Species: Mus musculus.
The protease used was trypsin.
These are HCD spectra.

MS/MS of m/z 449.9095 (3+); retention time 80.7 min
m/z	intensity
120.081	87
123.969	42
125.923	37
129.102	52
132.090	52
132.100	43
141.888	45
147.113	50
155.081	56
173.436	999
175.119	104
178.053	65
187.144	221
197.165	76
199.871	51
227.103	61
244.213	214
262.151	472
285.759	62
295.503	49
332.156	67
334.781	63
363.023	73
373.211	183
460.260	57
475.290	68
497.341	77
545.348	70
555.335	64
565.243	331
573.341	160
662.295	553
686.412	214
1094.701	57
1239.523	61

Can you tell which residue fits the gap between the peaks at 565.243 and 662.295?
gap=97.052; residue=proline (P); residue mass=97.053

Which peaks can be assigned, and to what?
662.295 (y6), 262.151 (y2), 565.243 (y5), 573.341 (b5), 175.119 (y1), 545.348 (a5), 555.335 (b5-H2O), 460.260 (b4)

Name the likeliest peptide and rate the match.
KMTVILPGMDSR - 99%

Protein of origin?
Tubby-related protein 2 (Tulp2, P46686), residues 440 to 451.

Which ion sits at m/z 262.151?
The ion y2 gives the peak at m/z 262.151; it corresponds to the last 2 residues (SR), charge 1+.